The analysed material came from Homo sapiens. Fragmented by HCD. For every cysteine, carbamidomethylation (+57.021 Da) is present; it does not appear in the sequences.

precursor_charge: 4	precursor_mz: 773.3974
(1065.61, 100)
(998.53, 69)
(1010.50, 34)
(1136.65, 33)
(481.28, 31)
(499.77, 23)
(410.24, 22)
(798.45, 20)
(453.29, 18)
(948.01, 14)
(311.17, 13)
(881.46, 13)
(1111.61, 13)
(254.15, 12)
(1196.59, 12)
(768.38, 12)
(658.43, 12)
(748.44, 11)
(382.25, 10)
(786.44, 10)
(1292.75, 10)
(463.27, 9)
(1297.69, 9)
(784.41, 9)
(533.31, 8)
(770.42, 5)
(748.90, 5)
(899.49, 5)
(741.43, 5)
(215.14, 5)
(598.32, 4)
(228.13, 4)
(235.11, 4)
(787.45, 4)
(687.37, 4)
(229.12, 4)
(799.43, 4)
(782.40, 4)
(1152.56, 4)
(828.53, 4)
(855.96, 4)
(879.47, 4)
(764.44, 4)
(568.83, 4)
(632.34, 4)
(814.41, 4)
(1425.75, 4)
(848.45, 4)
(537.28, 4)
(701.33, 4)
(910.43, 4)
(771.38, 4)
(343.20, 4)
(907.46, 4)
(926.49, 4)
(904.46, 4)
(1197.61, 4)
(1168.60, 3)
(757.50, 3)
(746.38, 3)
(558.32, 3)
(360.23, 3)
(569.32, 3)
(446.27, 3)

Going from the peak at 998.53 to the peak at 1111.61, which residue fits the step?
The step is 113.08; leucine or isoleucine (L/I) has residue mass 113.08 and matches it.

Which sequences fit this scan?
DLVMTHALEWPSLTAQWLPDVTRPEGK
Assignment confidence: 0.99

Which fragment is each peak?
{"229.12": "b2", "499.77": "y9^2", "598.32": "int. PSLTAQ", "632.34": "y17^3", "687.37": "y6", "748.90": "y13^2", "768.38": "b7", "786.44": "y7", "799.43": "y14^2", "855.96": "y15^2", "881.46": "b8", "899.49": "y16^2", "948.01": "y17^2", "998.53": "y9", "1010.50": "b9", "1111.61": "y10", "1196.59": "b10", "1197.61": "y21^2", "1297.69": "y11", "1425.75": "y12"}

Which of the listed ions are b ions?
b2, b7, b8, b9 and b10.

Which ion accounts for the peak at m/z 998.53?
m/z 998.53 corresponds to y9, i.e. the last 9 residues (PDVTRPEGK), charge 1+.